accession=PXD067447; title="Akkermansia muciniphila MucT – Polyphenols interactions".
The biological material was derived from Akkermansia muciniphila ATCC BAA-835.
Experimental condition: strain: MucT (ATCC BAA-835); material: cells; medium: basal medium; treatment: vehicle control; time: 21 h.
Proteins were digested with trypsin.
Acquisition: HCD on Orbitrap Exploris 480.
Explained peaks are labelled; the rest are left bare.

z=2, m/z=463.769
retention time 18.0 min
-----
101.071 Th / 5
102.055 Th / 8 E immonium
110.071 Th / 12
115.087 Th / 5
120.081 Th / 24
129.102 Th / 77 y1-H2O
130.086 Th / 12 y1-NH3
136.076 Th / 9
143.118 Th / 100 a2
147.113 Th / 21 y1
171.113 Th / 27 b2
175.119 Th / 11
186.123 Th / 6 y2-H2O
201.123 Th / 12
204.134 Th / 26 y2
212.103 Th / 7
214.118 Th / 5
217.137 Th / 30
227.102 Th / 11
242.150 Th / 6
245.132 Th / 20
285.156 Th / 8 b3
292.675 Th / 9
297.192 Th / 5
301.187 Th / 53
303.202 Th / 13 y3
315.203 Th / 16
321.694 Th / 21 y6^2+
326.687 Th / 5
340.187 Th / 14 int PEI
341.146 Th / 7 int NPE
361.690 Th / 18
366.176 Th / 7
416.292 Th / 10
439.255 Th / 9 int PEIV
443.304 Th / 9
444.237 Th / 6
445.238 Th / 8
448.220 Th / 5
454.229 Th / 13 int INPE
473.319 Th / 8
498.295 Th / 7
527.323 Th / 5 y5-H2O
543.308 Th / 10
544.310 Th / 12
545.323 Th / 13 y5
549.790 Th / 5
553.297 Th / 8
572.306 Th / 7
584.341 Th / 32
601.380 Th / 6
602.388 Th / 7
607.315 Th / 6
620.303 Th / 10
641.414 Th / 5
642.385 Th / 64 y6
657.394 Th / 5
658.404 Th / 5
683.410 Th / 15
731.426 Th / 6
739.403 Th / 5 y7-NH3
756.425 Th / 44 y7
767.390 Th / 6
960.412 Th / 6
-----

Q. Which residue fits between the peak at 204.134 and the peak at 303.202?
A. That is a gap of 99.068, so it matches valine (V) (residue mass 99.068).

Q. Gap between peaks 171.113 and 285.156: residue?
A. Observed 114.043, residue mass 114.043, matched to asparagine (N).

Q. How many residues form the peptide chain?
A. The peptide has 9 residues.

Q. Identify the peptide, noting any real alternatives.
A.
* GINPEIVGK: 99%
Probably co-isolated: RACIVLEQGLKR/3 at m/z 462.61, with 175.12 y1, 444.24 b4, 473.32 y4, 543.31 b5, 601.38 y5